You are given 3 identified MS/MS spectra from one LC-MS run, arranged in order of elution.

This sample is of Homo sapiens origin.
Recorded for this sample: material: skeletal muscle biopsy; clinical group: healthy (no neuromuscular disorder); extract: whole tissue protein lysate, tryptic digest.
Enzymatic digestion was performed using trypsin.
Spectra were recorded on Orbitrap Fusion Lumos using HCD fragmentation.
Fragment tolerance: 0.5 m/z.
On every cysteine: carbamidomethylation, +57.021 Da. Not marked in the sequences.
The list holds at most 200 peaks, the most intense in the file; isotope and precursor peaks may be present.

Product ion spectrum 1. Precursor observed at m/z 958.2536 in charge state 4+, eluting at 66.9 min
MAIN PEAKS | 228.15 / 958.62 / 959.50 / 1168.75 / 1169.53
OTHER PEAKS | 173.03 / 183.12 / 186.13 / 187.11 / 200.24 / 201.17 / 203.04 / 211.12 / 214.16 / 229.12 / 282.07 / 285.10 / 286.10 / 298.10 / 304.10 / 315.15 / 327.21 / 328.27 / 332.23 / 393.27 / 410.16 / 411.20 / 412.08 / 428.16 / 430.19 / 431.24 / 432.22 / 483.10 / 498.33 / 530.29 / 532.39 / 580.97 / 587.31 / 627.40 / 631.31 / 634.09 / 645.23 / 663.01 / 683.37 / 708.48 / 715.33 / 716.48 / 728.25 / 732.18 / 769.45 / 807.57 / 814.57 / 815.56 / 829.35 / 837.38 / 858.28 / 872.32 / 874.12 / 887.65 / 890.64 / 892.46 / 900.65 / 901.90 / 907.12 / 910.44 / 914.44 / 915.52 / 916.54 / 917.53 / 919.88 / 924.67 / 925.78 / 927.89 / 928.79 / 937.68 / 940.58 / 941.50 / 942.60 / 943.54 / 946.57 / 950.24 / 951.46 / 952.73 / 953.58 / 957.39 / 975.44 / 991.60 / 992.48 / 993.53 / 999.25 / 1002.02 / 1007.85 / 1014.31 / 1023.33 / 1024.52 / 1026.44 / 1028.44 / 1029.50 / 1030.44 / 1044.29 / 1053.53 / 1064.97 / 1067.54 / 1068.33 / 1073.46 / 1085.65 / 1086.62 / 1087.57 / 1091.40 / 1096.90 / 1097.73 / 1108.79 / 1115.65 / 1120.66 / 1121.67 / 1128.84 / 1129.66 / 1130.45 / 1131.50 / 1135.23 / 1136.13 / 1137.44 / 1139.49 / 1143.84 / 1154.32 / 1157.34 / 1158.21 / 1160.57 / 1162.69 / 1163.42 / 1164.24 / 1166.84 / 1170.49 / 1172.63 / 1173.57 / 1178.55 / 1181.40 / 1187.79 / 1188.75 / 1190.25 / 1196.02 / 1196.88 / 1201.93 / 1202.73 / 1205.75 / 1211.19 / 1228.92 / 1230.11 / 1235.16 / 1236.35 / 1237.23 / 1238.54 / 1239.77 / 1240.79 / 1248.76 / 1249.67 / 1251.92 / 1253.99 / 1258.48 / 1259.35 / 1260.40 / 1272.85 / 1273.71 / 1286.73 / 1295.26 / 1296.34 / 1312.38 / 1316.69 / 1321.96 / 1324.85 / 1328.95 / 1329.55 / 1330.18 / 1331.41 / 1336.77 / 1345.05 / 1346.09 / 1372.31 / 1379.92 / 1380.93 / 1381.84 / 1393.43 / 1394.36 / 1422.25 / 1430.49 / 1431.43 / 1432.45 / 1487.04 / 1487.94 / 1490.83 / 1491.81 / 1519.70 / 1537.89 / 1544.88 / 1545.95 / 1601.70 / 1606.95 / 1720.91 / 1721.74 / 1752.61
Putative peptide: INVTDSLDLTTLSIKETHKDDGGQYGITVANVVGQK 99%
Elemental formula: C165H273N45O59
Calculated monoisotopic mass: 3828.9745 Da
Precursor error: +2.8 ppm
Bonds covered: 21 of 35
Precursor neutral mass: 3828.985 Da
Peaks accounted for:
228.15	b2
1168.75	y33+++
915.52	y9
1201.93	y34+++
1272.85	y24++
1135.23	y32+++
1096.90	y31+++
715.33	y7
332.23	y3
916.54	y9 iso1
431.24	y4
1172.63	y22++
1430.49	y27++
1085.65	y11
327.21	b3
1248.76	y12
1086.62	y11 iso1
814.57	y8
200.24	a2
1239.77	y35+++
1487.04	y28++
211.12	b2-NH3
411.20	b4-NH3
1379.92	y26++
1329.55	y25++
315.15	y3-NH3
815.56	y8 iso1
530.29	y5
627.40	y6-NH3
1491.81	y15 iso1
1249.67	y12 iso1
1490.83	y15
1721.74	y17 iso1
1720.91	y17
1286.73	b12
432.22	y4 iso1
428.16	b4

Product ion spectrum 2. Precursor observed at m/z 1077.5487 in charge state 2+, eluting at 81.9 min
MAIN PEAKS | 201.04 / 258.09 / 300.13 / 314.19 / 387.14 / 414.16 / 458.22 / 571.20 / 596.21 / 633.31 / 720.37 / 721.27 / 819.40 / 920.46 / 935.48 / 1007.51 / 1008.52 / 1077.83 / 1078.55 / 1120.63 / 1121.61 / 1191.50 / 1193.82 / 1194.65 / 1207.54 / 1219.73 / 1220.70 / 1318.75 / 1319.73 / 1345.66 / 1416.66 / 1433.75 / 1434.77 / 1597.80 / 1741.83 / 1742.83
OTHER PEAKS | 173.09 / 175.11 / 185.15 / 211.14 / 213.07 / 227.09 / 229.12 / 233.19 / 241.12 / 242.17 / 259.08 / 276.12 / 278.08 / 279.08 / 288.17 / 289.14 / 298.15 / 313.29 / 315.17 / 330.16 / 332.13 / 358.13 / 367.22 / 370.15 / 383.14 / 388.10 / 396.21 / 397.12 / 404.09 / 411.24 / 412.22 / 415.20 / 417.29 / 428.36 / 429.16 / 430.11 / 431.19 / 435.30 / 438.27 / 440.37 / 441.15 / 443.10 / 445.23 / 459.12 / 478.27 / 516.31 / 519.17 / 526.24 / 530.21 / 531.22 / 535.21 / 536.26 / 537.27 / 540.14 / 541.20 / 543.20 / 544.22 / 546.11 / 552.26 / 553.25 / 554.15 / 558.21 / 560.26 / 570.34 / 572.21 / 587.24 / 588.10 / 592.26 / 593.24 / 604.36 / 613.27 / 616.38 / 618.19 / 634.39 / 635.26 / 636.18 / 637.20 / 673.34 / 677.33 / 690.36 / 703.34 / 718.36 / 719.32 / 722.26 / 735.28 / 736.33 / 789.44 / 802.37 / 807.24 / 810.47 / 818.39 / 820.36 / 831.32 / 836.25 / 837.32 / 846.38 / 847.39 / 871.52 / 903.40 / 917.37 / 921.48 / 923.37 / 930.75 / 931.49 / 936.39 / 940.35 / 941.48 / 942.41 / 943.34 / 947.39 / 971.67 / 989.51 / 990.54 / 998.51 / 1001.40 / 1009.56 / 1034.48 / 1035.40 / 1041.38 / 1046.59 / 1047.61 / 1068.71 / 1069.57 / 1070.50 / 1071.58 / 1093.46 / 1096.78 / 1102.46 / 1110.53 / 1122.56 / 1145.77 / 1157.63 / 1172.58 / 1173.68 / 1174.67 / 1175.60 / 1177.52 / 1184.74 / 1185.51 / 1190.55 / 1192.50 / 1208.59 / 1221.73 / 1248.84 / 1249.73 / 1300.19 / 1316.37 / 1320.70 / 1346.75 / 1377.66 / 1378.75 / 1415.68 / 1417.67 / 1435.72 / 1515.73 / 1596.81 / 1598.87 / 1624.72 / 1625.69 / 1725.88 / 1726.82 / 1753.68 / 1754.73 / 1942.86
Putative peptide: AEVEEYDVVISTVSPTFIR 99%
Elemental formula: C97H152N22O33
Calculated monoisotopic mass: 2153.0892 Da
Precursor error: -3.0 ppm
Bonds covered: 17 of 18
Precursor neutral mass: 2153.083 Da
Peaks accounted for:
1007.51	y9
1120.63	y10
1219.73	y11
1220.70	y11 iso1
720.37	y6
1434.77	b13
1433.75	y13
201.04	b2
633.31	y5
920.46	y8
935.48	b8
819.40	y7
1318.75	y12
300.13	b3
1416.66	b13-H2O
836.25	b7
411.24	b4-H2O
1596.81	y14
634.39	y5 iso1
1417.67	b13-H2O iso1
429.16	b4
558.21	b5
921.48	y8 iso1
288.17	y2
1034.48	b9
175.11	y1
936.39	b8 iso1
837.32	b7 iso1
1726.82	y15 iso1
989.51	y9-H2O
820.36	y7 iso1
536.26	y4
703.34	y6-NH3 or b6-H2O
1725.88	y15
990.54	y9-H2O iso1
802.37	y7-NH3
1435.72	b13 iso1
435.30	y3
1035.40	b9 iso1
1068.71	p-H2O++
540.14	b5-H2O
917.37	b8-H2O
530.21	a5
412.22	b4-H2O iso1
173.09	a2

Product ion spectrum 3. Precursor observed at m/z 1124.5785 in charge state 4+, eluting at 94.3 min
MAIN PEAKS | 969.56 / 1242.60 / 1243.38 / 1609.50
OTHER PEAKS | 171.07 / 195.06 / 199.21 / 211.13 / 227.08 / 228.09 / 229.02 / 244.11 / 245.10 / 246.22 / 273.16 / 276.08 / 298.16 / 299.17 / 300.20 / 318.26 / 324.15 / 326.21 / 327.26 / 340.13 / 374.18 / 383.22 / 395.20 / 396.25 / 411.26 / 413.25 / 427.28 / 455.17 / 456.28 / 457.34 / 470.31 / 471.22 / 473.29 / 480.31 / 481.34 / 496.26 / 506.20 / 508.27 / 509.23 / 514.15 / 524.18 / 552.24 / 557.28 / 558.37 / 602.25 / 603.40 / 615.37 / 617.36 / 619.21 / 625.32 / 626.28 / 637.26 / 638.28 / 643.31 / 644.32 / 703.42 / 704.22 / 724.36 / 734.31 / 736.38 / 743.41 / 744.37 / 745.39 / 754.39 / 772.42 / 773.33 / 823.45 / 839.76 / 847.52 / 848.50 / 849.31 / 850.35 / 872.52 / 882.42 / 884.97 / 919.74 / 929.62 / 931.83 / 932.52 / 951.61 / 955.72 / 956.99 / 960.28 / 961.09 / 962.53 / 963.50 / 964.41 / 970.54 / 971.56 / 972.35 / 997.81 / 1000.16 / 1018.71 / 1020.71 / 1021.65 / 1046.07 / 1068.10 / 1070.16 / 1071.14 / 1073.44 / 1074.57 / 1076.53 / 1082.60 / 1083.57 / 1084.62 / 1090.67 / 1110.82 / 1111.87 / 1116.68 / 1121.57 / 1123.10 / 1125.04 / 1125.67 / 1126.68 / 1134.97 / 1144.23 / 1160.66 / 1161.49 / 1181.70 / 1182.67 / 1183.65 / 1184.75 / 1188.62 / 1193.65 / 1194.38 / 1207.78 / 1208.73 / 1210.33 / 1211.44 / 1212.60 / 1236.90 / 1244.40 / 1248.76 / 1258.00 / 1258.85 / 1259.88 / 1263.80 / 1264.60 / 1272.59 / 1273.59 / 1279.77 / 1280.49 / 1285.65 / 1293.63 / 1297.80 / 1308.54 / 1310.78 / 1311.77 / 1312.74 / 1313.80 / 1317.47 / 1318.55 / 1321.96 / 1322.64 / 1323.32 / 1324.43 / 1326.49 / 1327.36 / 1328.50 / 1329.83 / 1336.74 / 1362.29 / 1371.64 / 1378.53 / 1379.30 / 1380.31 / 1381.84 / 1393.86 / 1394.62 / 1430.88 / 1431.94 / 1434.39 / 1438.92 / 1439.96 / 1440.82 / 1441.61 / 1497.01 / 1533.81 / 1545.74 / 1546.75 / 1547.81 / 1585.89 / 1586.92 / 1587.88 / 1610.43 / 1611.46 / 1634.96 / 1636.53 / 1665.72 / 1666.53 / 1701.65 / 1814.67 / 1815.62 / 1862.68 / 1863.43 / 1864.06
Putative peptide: GIFPEVEPPEAIPEIPEHPPTEEFEVFKEVIPEGETPIVK 90%
Elemental formula: C210H316N44O65
Calculated monoisotopic mass: 4494.2774 Da
Precursor error: +1.7 ppm
Bonds covered: 16 of 39
Precursor neutral mass: 4494.285 Da
Peaks accounted for:
969.56	y9
970.54	y9 iso1
1258.00	y22++
1082.60	y10
1279.77	b12
1083.57	y10 iso1
1438.92	y13
772.42	b7
1181.70	y11
1310.78	y12
643.31	b6
1182.67	y11 iso1
557.28	y5
1311.77	y12 iso1
1586.92	y14 iso1
773.33	b7 iso1
1585.89	y14
743.41	y7
318.26	b3
246.22	y2
1160.66	y20++
872.52	y8
644.32	b6 iso1
558.37	y5 iso1